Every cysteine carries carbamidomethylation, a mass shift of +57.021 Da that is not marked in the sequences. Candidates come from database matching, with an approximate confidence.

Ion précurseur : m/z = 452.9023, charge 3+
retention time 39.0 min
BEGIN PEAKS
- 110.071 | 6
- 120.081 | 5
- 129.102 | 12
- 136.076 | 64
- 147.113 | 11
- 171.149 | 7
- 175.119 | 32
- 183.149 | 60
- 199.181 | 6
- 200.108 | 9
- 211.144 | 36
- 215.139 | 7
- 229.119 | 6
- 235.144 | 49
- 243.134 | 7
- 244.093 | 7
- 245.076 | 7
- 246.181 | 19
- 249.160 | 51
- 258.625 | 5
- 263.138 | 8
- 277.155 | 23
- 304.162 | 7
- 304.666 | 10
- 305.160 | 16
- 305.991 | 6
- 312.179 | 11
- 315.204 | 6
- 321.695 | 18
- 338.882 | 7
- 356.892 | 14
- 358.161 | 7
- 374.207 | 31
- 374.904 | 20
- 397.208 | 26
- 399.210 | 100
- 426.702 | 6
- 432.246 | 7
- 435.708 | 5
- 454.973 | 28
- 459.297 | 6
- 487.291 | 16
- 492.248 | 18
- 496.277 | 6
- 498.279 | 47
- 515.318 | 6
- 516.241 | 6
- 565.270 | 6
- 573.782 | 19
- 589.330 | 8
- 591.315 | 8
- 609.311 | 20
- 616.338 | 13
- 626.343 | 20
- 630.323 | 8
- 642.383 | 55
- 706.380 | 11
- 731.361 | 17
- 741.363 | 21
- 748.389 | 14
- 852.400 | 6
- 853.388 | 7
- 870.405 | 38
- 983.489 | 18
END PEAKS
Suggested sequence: PLYLEDQVSHR (confidence 99%)
PTMs: none
Formula: C60H93N17O19
Calculated mass: 1355.6834 Da
Protein match: Receptor expression-enhancing protein 4 (REEP4, Q9H6H4)
Taxon: Homo sapiens
Peak labels: 175.12 -> y1, 312.18 -> y2, 399.21 -> y3, 200.11 -> y3^2, 498.28 -> y4, 626.34 -> y5, 741.36 -> y6, 870.41 -> y7, 435.71 -> y7^2, 983.49 -> y8, 492.25 -> y8^2, 573.78 -> y9^2, 630.32 -> y10^2, 211.14 -> b2, 374.21 -> b3, 487.29 -> b4, 616.34 -> b5, 731.36 -> b6, 609.31 -> y5-17, 304.67 -> y5-18^2, 305.16 -> y5-17^2, 852.40 -> y7-18, 853.39 -> y7-17, 426.70 -> y7-18^2, 565.27 -> y9-17^2, 183.15 -> a2, 459.30 -> a4, 215.14 -> int LE-28, 243.13 -> int LE, 244.09 -> int DQ, 245.08 -> int ED, 249.16 -> int LY-28, 277.16 -> int LY, 358.16 -> int LED, 110.07 -> imm H, 136.08 -> imm Y

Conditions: The material is from Homo sapiens. The fragmentation method was HCD.